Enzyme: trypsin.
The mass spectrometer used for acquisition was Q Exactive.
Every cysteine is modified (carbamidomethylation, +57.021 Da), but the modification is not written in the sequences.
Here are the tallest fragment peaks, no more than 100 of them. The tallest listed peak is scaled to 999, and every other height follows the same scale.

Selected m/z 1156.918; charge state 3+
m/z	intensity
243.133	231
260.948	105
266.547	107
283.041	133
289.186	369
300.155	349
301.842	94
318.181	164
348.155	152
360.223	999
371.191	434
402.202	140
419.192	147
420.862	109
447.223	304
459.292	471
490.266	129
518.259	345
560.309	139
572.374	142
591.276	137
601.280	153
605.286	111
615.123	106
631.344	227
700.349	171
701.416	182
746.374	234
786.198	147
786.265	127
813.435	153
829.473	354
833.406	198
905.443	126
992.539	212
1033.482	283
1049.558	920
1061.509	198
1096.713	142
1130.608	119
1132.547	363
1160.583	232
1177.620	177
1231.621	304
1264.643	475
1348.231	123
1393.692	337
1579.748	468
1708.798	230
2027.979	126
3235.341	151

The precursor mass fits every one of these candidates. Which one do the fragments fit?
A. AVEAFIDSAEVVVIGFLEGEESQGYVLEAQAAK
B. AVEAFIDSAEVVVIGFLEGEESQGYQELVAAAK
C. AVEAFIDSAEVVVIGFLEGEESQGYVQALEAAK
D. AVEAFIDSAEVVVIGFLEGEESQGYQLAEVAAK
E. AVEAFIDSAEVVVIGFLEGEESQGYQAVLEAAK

Candidate B. Per candidate, the matched b and y ions number 18 for A, 22 for B, 18 for C, 19 for D and 19 for E.

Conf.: 99%
What each peak is:
- y3, 289.186
- y4, 360.223
- y5, 459.292
- y6, 572.374
- y7, 701.416
- y8, 829.473
- y9, 992.539
- y10, 1049.558
- y11, 1177.620
- y12, 1264.643
- y13, 1393.692
- y15, 1579.748
- y16, 1708.798
- b3, 300.155
- b4, 371.191
- b5, 518.259
- b6, 631.344
- b7, 746.374
- b8, 833.406
- b10, 1033.482
- b11, 1132.547
- b12, 1231.621
- y11-NH3, 1160.583
- y20-NH3^2, 1061.509
- a5, 490.266
- LE internal, 243.133
- IGF internal, 318.181
- EAF internal, 348.155
- VEAF internal, 447.223